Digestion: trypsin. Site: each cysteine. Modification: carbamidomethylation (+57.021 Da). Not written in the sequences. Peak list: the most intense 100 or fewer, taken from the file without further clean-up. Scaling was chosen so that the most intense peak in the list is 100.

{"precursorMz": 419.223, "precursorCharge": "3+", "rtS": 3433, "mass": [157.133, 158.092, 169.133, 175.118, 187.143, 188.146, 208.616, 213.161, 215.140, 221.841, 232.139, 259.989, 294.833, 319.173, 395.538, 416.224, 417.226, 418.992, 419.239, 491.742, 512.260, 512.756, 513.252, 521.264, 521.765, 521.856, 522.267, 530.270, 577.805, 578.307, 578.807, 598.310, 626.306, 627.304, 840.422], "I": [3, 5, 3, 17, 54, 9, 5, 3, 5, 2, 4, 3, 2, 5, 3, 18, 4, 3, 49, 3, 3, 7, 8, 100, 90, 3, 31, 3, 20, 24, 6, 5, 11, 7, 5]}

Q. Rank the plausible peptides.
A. NTIFHLNPSGR [0.98]

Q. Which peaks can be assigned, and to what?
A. 416.224 y4, 175.118 y1, 512.756 b9²⁺, 319.173 y3, 840.422 b7, 158.092 y1-NH3, 208.616 y4²⁺, 417.226 y4 isotope, 232.139 y2, 530.270 y5, 512.260 y5-H2O

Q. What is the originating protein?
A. S-adenosylmethionine synthase 3 (METK3, Q9SJL8), residues 227 to 237.

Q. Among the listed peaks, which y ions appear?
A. y1, y2, y3, y4 and y5.

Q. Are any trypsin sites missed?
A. Missed sites: 0.

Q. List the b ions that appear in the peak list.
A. b7 and b9.